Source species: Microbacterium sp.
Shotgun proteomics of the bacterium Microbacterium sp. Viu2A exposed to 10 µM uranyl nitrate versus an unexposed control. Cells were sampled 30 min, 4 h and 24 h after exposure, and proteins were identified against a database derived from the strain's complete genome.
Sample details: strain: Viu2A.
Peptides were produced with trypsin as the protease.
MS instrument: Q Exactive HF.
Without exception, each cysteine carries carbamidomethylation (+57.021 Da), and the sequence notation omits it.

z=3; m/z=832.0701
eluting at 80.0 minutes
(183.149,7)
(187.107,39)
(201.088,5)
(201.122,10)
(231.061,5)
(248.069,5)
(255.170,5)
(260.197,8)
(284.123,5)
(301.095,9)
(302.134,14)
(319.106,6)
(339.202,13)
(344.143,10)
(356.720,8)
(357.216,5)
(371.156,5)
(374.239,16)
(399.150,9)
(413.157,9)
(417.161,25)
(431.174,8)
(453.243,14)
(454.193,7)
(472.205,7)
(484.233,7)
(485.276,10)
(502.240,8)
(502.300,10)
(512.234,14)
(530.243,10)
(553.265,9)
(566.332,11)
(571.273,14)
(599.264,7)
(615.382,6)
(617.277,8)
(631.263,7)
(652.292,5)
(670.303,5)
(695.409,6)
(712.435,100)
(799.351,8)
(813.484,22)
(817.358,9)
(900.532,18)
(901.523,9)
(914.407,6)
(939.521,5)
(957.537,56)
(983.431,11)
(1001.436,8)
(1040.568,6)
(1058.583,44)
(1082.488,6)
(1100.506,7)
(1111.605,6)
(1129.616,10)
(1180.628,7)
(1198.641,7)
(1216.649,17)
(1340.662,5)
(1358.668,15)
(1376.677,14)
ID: SVDDLSAETTVCSATGSTPIQNIK - secure
Elemental formula: C102H172N28O42S
Explained intensity: 80%
Bonds covered: 17 of 23
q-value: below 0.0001
Observed mass: 2493.188 Da
Order taken from the database: S1-V2, A7-E8, T9-V11, G16-S17, I23-K24
Fragment assignments: 187.107 b2, 201.088 internal-AE, 201.122 internal-LS, 231.061 internal-DD, 248.069 internal-CS, 260.197 y2, 284.123 b3-H2O, 301.095 internal-CSA-H2O, 302.134 b3, 319.106 internal-CSA, 339.202 internal-PIQ, 344.143 internal-DDL, 356.720 y6++, 357.216 y3-NH3, 374.239 y3, 399.150 b4-H2O, 417.161 b4, 431.174 internal-DDLS, 453.243 internal-PIQN, 485.276 y4-NH3, 502.300 y4, 512.234 b5-H2O, 530.243 b5, 566.332 internal-PIQNI, 599.264 b6-H2O, 615.382 y5, 617.277 b6, 670.303 b7-H2O, 695.409 y6-NH3, 712.435 y6, 799.351 b8-H2O, 813.484 y7, 817.358 b8, 939.521 y9-H2O, 957.537 y9, 1001.436 b10-H2O, 1040.568 y10-H2O, 1058.583 y10, 1100.506 b11-H2O, 1111.605 y11-H2O, 1129.616 y11, 1198.641 y12-H2O, 1216.649 y12, 1358.668 y13-H2O, 1376.677 y13